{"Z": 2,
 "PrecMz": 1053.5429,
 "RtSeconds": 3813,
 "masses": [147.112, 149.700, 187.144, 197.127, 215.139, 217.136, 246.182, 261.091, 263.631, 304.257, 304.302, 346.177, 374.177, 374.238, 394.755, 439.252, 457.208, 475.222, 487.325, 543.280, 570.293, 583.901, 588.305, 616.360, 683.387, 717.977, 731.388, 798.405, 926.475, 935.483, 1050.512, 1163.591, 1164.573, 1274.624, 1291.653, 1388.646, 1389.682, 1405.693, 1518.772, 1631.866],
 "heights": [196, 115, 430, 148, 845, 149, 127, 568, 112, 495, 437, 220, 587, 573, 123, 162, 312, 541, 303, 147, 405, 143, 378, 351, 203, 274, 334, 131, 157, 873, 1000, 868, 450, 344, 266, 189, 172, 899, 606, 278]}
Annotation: 147.112 (y1); 187.144 (a2); 197.127 (b2-H2O); 215.139 (b2); 246.182 (y2); 261.091 (int(ME)); 346.177 (b3); 374.238 (y4); 457.208 (b4-H2O); 475.222 (b4); 487.325 (y5); 570.293 (b5-H2O); 588.305 (b5); 616.360 (y6); 683.387 (b6-H2O); 731.388 (y7); 798.405 (b7-NH3); 926.475 (b8-NH3); 935.483 (y9); 1050.512 (y10); 1163.591 (y11); 1274.624 (y12-NH3); 1291.653 (y12); 1388.646 (y13-NH3); 1405.693 (y13); 1518.772 (y14); 1631.866 (y15)
Suggested sequence: TLMELLNQLDGFDELGAVK - 99%
Molecular formula: C93H152N22O31S; Precursor error: -0.1 ppm; Share of listed intensity explained: 77%; From protein: 26S proteasome regulatory subunit (TGGT1_228210, A0A125YUA9); Residues: 266-284; Order not shown by the fragments: T1-L2, G11-F12, G16-A17

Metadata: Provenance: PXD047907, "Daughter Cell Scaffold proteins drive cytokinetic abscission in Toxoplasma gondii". The sample was prepared from Toxoplasma gondii GT1. The study characterises Daughter Cell Scaffold proteins (DCS1, DCS2, PP2A-B2/DCS3) needed for cytokinetic abscission in Toxoplasma gondii tachyzoites. HA-tagged auxin-degradable strains and the parental Tir1 strain were used in anti-HA co-immunoprecipitations, with input and bound fractions analysed by mass spectrometry to find interacting partners. Conditions of this sample: material: tachyzoites. Peptides were produced with trypsin as the protease. The experiment used Q Exactive as its mass spectrometer.